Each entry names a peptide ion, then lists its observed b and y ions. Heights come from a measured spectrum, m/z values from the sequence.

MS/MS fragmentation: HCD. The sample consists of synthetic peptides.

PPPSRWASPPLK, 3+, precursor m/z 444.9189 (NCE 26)
147.1128	150	y1
195.1128	40	b2
260.1969	10	y2
357.2496	20	y3
396.7112	20	b7 2+
440.2272	230	b8 2+
454.3024	70	y4
488.7536	130	b9 2+
521.2957	20	y9 2+
537.2800	50	b10 2+
541.3344	20	y5
569.8220	729	y10 2+
593.8220	100	b11 2+
618.3484	999	y11 2+
879.4471	20	b8
1138.6367	10	y10

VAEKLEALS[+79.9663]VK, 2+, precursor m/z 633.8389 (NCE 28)
147.1128	699	y1
171.1128	999	b2
246.1812	340	y2
300.1554	470	b3
413.1796	200	y3
541.3344	559	b5
548.7861	200	y9 2+
584.3047	320	y10 2+
597.3008	230	y5
670.3770	350	b6
726.3433	150	y6
839.4274	470	y7
854.4982	310	b8
967.5224	140	y8
1096.5649	140	y9

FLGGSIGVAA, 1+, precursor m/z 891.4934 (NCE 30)
161.0921	288	y2
261.1598	999	b2
318.1812	424	b3
375.2027	757	b4
430.2660	288	y5
462.2347	908	b5
575.3188	242	b6
632.3402	636	b7
731.4086	409	b8

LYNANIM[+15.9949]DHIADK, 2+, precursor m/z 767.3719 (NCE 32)
147.1128	539	y1
262.1397	500	y2
277.1547	949	b2
333.1768	899	y3
391.1976	769	b3
536.7582	260	y9 2+
583.3198	889	y5
629.2982	270	y11 2+
698.3468	699	y6
710.8299	390	y12 2+
845.3822	609	y7
958.4662	460	y8
1072.5092	999	y9
1143.5463	380	y10
1257.5892	799	y11

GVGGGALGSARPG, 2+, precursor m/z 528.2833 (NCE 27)
157.0972	180	b2
173.0921	140	y2
214.1186	50	b3
271.1401	50	b4
328.1616	30	b5
329.1932	70	y3
399.1987	140	b6
400.2303	80	y4
442.2408	40	b11 2+
450.2383	130	y11 2+
487.2623	160	y5
499.7725	20	y12 2+
512.2827	110	b7
544.2838	999	y6
569.3042	10	b8
657.3679	490	y7
727.3734	60	b10
728.4050	120	y8
785.4265	140	y9
842.4479	90	y10
883.4744	90	b11
899.4694	460	y11

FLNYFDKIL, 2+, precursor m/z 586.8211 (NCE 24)
132.1019	150	y1
245.1860	100	y2
261.1598	430	b2
373.2809	50	y3
375.2027	260	b3
456.7449	90	y7 2+
464.7318	40	b7 2+
488.3079	110	y4
513.2869	40	y8 2+
521.2739	50	b8 2+
538.2660	80	b4
635.3763	380	y5
685.3344	40	b5
798.4396	300	y6
800.3614	40	b6
912.4825	999	y7
928.4564	190	b7
1025.5667	100	y8
1041.5404	230	b8

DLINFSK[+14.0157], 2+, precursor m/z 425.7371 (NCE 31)
161.1284	100	y1
229.1183	260	b2
248.1605	260	y2
395.2289	240	y3
509.2718	719	y4
622.3559	999	y5

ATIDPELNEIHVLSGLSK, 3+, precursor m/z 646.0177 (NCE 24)
147.1128	30	y1
173.0921	200	b2
234.1448	30	y2
286.1761	20	b3
401.2031	140	b4
491.2824	20	y5
604.3665	30	y6
655.3774	40	y12 2+
703.4349	30	y7
719.8986	20	y13 2+
768.4250	999	y14 2+
825.9385	539	y15 2+
840.4938	60	y8
882.4805	300	y16 2+
933.0044	10	y17 2+
1082.6205	30	y10
1196.6633	30	y11

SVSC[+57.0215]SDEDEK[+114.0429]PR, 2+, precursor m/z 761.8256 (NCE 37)
175.1190	70	y1
187.1077	380	b2
272.1717	500	y2
274.1397	80	b3
514.3096	290	y3
643.3522	509	y4
668.7753	10	y10 2+
758.3792	390	y5
887.4218	420	y6
1002.4487	450	y7
1089.4807	999	y8
1249.5114	230	y9
1336.5433	539	y10

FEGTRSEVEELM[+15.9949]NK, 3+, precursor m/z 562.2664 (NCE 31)
131.0815	30	y2 2+
147.1128	300	y1
261.1557	999	y2
277.1183	529	b2
408.1911	490	y3
518.2407	140	b9 2+
521.2752	200	y4
582.7620	80	b10 2+
650.3178	170	y5
676.3297	440	y11 2+
704.8405	789	y12 2+
769.3618	320	y13 2+
779.3604	110	y6
807.3632	260	b7
878.4288	60	y7
906.4316	160	b8
1035.4741	100	b9
1164.5167	80	b10
1277.6008	110	b11

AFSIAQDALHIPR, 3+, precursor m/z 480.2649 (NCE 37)
175.1190	210	y1
219.1128	370	b2
261.6610	200	y4 2+
272.1717	999	y2
306.1448	110	b3
318.2030	40	y5 2+
353.7216	80	y6 2+
385.2558	410	y3
411.2350	70	y7 2+
475.2643	60	y8 2+
510.7829	230	y9 2+
522.3147	569	y4
567.3250	20	y10 2+
610.8409	20	y11 2+
635.3987	230	y5
706.4359	360	y6
821.4628	440	y7
949.5214	170	y8
1020.5585	310	y9